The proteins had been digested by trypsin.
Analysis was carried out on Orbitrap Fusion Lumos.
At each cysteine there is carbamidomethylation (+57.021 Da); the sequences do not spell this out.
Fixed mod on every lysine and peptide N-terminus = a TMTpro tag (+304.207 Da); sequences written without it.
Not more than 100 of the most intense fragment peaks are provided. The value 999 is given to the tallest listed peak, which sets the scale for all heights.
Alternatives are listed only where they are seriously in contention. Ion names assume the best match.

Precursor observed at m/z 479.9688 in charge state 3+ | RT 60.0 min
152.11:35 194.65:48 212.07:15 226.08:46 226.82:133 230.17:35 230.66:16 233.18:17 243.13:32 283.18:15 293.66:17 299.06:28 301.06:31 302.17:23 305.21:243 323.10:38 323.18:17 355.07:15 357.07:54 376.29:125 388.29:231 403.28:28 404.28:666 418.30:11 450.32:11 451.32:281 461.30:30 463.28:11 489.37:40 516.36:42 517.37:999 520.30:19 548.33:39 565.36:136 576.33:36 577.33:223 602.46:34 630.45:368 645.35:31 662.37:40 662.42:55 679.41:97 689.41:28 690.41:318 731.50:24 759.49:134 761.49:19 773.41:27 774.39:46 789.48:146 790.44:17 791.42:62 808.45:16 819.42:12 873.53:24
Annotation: 451.32 is y1 | 565.36 is y2 | 283.18 is y2 2+ | 679.41 is y3 | 808.45 is y4 | 404.28 is b1 | 517.37 is b2 | 630.45 is b3 | 759.49 is b4 | 873.53 is b5 | 548.33 is y2-NH3 | 662.37 is y3-NH3 | 790.44 is y4-H2O | 791.42 is y4-NH3 | 376.29 is a1 | 489.37 is a2 | 602.46 is a3 | 731.50 is a4 | 243.13 is internal LE | 305.21 is intact tag
Candidate: VLLENNK [almost certain]
PTMs: only the fixed ones
Chemical formula: C52[13C]14H114N12[15N]4O18
Calculated monoisotopic mass: 1436.8848 Da
Mass error: -0.2 ppm
Share of listed intensity explained: 64%
Bonds covered: 6 of 6
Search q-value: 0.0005
Precursor neutral mass: 1436.885 Da